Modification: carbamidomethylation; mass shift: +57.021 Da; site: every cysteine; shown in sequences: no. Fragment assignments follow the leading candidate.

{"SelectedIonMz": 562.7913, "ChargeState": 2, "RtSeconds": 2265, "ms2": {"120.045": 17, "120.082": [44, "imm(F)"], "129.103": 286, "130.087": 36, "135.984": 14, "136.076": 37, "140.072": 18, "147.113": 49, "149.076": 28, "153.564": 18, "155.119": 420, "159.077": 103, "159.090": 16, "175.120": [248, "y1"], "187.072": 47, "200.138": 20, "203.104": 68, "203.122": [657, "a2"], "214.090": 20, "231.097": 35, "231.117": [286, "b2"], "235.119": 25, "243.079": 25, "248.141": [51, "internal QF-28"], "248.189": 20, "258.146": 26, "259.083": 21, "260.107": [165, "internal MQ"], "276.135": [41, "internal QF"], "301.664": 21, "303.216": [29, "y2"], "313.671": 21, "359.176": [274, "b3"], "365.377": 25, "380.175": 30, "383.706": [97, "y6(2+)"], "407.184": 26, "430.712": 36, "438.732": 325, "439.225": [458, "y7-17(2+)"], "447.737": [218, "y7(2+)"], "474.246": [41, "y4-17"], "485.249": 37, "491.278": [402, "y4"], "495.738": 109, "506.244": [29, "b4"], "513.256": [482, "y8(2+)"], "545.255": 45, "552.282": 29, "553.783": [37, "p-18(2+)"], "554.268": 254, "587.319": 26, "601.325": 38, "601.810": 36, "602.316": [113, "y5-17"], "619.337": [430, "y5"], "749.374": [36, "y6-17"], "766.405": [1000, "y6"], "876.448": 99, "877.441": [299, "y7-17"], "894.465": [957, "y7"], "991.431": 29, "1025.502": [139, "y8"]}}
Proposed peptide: VMQFQGMKR
Match confidence: 0.99
Next best: none in contention
Modified residues: none | Protein match: Legumain (LGMN, Q99538) | Observed mass: 1123.568 Da | Order not fixed by the main ion series: G6-M7

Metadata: Taxon: Homo sapiens. Recorded for this sample: strain: MDA-MB-231 bone tropic 1833 subclone; material: conditioned medium (secretome); treatment: hypoxia (1% oxygen); time: 24 h; medium: serum-free DMEM; method: label-free. The peptides result from digestion with trypsin. Method used for fragmentation: HCD.